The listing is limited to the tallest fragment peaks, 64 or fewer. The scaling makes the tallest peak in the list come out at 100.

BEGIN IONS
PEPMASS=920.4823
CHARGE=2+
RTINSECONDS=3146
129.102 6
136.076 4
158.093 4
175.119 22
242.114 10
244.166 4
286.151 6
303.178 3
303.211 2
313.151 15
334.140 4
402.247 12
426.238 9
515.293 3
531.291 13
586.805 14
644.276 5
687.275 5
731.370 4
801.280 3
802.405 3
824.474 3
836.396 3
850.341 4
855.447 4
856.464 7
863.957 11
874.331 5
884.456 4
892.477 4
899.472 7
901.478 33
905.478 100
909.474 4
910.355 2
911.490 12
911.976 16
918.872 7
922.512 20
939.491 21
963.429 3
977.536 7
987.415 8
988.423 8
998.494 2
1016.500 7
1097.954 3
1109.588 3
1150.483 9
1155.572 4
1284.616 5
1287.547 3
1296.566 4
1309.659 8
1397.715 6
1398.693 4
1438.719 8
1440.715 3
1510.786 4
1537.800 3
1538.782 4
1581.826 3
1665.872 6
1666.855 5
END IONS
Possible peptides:
#1 [+26.0157]-SQALLERDGLAEEVQR, highly likely, 85%
Modifications: an acetaldehyde adduct on the N-terminus
Matched intensity: 50%
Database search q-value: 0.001
Measured neutral mass: 1838.950 Da
Order not fixed by the main ion series: L5-E6, G9-L10, A11-E12
Fragment matches:
| m/z | ion |
|---|---|
| 175.12 | y1 |
| 303.18 | y2 |
| 402.25 | y3 |
| 531.29 | y4 |
| 731.37 | y6 |
| 901.48 | y8 |
| 1016.50 | y9 |
| 586.81 | y10 2+ |
| 863.96 | y15 2+ |
| 242.11 | b2 |
| 313.15 | b3 |
| 426.24 | b4 |
| 824.47 | b7 |
| 939.49 | b8 |
| 1109.59 | b10 |
| 1309.66 | b12 |
| 1438.72 | b13 |
| 1537.80 | b14 |
| 158.09 | y1-NH3 |
| 286.15 | y2-NH3 |
| 884.46 | y8-NH3 |
| 998.49 | y9-H2O |
| 1155.57 | y10-NH3 |
| 1284.62 | y11-NH3 |
| 1397.72 | y12-NH3 |
| 1510.79 | y13-NH3 |
| 1581.83 | y14-NH3 |
| 855.45 | y15-NH3 2+ |
| 911.49 | precursor-H2O 2+ |
| 911.98 | precursor-NH3 2+ |

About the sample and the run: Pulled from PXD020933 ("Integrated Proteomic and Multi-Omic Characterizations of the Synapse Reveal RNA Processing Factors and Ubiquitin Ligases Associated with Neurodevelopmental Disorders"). Species listed for the study: Homo sapiens and Mus musculus. Recorded for this sample: strain: hiPSC-derived induced neurons; material: induced neurons; time: 3 weeks; extract: postsynaptic density fraction. Cleavage enzyme: trypsin. Instrument: Q Exactive, HCD.